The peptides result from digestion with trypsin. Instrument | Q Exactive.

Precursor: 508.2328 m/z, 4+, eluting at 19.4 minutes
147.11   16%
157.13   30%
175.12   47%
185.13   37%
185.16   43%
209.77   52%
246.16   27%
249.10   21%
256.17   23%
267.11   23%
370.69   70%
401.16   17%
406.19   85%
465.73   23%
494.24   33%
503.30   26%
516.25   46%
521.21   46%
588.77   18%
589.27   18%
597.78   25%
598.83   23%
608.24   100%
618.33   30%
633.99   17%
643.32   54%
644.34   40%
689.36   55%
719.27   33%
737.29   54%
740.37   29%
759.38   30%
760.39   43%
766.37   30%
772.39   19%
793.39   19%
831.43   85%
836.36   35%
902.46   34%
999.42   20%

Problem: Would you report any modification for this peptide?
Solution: Affirmative: carbamidomethylation on C16.

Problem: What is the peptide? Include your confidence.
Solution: LVEHAGADHTYVESDC(cam)AR
Confidence in the match: near certain

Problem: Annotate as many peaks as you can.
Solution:
mz,ion
175.12,y1
185.16,a2
246.16,y2
249.10,int. EH-H2O
267.11,int. EH
406.19,y3
465.73,b9++
516.25,b10++
521.21,y4
588.77,b11-H2O++
589.27,b11-H2O++ isotope
597.78,b11++
608.24,y5
719.27,y6-H2O
737.29,y6
793.39,b8
836.36,y7
999.42,y8

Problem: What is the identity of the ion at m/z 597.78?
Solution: The peak at m/z 597.78 is assigned to b11++, which represents the first 11 residues (LVEHAGADHTY), charge 2+.

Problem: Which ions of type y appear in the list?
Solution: y1, y2, y3, y4, y5, y6, y7 and y8.

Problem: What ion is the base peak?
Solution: The m/z 608.24 peak is y5, meaning the last 5 residues (SDCAR), charge 1+.

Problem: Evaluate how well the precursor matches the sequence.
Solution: theoretical_mz=508.2313; error=+3.0 ppm.